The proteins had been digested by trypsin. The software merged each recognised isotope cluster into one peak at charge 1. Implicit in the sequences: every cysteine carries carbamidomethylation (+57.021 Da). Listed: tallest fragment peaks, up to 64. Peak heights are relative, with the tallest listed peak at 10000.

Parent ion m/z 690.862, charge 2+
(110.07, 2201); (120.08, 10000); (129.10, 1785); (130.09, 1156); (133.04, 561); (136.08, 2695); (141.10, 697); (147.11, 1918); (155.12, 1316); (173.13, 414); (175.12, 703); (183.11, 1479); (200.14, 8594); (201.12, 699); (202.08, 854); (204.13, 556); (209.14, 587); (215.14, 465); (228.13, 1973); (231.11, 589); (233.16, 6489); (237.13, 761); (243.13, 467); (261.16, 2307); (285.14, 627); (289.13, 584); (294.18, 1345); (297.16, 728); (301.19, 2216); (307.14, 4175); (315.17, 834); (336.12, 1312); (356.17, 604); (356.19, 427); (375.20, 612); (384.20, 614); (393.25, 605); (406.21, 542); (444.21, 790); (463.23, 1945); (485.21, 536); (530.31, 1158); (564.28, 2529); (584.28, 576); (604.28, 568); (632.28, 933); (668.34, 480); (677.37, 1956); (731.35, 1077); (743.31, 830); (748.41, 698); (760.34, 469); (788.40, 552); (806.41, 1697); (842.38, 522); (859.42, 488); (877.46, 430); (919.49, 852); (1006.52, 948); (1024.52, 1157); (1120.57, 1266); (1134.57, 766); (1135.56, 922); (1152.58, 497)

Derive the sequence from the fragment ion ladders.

The precursor at m/z 690.862 with charge 2+ has a neutral mass of 1379.709 Da.

y series | from C-terminus | start H2O + H+ (19.018):
y1 147.11: +128.09 = K
y2 307.14: +160.03 = C(+57.02)
y3 406.21: +99.07 = V
y4 463.23: +57.02 = G
y5 564.28: +101.05 = T
y6 677.37: +113.09 = L/I
y7 806.41: +129.04 = E
y8 919.49: +113.08 = L/I
y9 1006.52: +87.03 = S
y10 1120.57: +114.05 = N
Gap from the last y ion to MH+: 260.15 = a gap that could be F + L/I

b series, read from the N-terminus, beginning at a proton (1.007):
b2 261.16: +260.15 = a gap that could be F + L/I
b3 375.20: +114.04 = N

Together the steps give [gap 260.15]NSLELTGVCK, with each open stretch written as its mass. Leu and Ile weigh the same, so both are written L.

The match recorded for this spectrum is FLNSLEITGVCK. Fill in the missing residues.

260.15: FL, 260.152 by calculation
Calculated mass 1379.712 Da; observed 1379.709 Da.

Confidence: 99%
Labelled peaks: 120.08 imm(F); 129.10 y1-18; 130.09 y1-17; 133.04 imm(C(cam)); 147.11 y1; 173.13 int(SL-28); 183.11 int(SL-18); 200.14 int(LN-28); 201.12 int(SL); 202.08 int(NS); 215.14 int(IT); 228.13 int(LN); 233.16 a2; 243.13 int(LE); 261.16 b2; 289.13 y2-18; 297.16 int(LNS-18); 307.14 y2; 315.17 int(LNS); 375.20 b3; 406.21 y3; 444.21 int(NSLE); 463.23 y4; 564.28 y5; 677.37 y6; 788.40 y7-18; 806.41 y7; 919.49 y8; 1006.52 y9; 1120.57 y10